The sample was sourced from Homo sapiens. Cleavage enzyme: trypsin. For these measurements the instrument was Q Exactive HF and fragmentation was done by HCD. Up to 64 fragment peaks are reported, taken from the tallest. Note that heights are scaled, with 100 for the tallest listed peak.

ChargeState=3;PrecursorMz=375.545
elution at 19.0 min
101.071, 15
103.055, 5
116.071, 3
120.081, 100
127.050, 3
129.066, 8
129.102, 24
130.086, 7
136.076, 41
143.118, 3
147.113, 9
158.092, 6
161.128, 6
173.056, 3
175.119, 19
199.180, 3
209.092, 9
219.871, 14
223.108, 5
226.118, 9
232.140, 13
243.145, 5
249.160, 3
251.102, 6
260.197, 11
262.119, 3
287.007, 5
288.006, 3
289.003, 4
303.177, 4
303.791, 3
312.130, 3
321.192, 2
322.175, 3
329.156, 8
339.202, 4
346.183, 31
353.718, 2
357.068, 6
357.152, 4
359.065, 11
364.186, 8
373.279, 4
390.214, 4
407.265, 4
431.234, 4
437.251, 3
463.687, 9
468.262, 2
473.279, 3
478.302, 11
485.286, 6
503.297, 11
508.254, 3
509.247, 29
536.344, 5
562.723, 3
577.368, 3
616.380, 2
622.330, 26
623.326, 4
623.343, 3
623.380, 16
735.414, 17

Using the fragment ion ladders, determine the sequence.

Converting the precursor at m/z 375.545 (3+) to neutral mass gives 1123.613 Da.

y fragments, read from the C-terminus, starting with one water and one proton (19.018):
y1 175.119: +156.101 = R
y2 232.140: +57.021 = G
y3 346.183: +114.043 = N
y4 509.247: +163.064 = Y
y5 622.330: +113.083 = L/I
y6 735.414: +113.084 = L/I
Remaining mass between the last y ion and MH+: 389.21 = a stretch of undetermined residues

With a proton (1.007) as the starting point, the b ladder from the N-terminus reads:
b2 262.119: +261.112 = a gap that fits F + N (order open)
b3 390.214: +128.095 = K
b4 503.297: +113.083 = L/I
b5 616.380: +113.083 = L/I

Combined: [261.112]KLLYNGR. These steps give only the mass of each gap. Mass does not tell L from I, so L stands for either.

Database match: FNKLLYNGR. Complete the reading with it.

261.112: FN, 261.111 by calculation
Calculated mass 1123.614 Da; observed 1123.613 Da.

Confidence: 99%
Identified fragments: 120.081 is immonium F, 136.076 is immonium Y, 158.092 is y1-NH3, 175.119 is y1, 232.140 is y2, 243.145 is b4-H2O++, 262.119 is b2, 329.156 is y3-NH3, 346.183 is y3, 390.214 is b3, 485.286 is b4-H2O, 503.297 is b4, 509.247 is y4, 616.380 is b5, 622.330 is y5, 735.414 is y6